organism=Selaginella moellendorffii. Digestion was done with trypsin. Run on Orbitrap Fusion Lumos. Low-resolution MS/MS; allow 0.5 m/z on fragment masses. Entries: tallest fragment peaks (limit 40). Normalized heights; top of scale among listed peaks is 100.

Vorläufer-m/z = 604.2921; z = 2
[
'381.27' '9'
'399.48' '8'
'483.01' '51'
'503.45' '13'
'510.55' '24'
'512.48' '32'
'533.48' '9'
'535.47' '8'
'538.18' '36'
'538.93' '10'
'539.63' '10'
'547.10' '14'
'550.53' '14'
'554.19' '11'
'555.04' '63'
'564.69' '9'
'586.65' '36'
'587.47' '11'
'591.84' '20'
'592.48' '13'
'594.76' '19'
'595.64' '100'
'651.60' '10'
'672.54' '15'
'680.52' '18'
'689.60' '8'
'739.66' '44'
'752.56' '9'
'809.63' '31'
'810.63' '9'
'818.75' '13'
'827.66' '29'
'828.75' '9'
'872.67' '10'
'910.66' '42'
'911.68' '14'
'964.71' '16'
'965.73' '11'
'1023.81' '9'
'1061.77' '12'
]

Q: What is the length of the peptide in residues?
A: Peptide length = 10 residues.

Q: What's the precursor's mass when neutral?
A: The value is 1206.570 Da, the product of (m/z − 1.00728) and 2.

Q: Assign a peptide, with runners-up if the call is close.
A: {"DQHFFASIDK": "confident"}

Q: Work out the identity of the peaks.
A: 381.27 [b3] | 483.01 [y8++] | 533.48 [y5] | 547.10 [y9++] | 595.64 [precursor-H2O++] | 680.52 [y6] | 827.66 [y7] | 828.75 [y7 13C] | 964.71 [y8] | 965.73 [y8 13C] | 1061.77 [b9]

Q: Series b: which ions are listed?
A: b3 and b9.

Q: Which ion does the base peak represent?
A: m/z 595.64: precursor-H2O++, the whole peptide after loss of water.

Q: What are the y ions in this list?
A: y5, y6, y7, y8 and y9.

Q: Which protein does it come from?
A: NAD-dependent epimerase/dehydratase domain-containing protein (SELMODRAFT_228849, D8SGL9), residues 310 to 319; it is shared, with other genes numbering 1.